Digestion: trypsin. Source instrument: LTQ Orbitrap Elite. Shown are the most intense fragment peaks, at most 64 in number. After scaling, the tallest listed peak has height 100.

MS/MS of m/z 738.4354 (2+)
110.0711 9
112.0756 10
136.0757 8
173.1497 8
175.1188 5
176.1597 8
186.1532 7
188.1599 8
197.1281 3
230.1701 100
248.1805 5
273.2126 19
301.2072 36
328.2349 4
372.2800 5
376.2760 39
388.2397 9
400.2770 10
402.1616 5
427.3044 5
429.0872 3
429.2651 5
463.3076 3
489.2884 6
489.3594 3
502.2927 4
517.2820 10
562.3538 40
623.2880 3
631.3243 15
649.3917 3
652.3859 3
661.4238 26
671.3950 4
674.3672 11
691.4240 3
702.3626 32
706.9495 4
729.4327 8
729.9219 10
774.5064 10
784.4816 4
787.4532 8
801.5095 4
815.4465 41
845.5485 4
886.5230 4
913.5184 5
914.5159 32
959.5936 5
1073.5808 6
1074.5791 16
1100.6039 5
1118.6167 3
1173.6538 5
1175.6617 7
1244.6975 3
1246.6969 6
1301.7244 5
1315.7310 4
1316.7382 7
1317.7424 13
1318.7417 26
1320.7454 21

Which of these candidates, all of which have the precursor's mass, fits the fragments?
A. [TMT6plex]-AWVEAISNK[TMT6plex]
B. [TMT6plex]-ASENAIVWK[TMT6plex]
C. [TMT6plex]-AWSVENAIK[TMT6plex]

Answer: B

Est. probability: 0.99
Assigned peaks:
230.17,whole tag
273.21,a1
301.21,b1
376.28,y1
388.24,b2
402.16,internal-SENA
489.29,a3
517.28,b3
562.35,y2
631.32,b4
661.42,y3
674.37,a5
702.36,b5
729.43,precursor-H2O++
729.92,precursor-NH3++
774.51,y4
787.45,a6
815.45,b6
845.55,y5
886.52,a7
914.52,b7
959.59,y6
1100.60,b8
1175.66,y8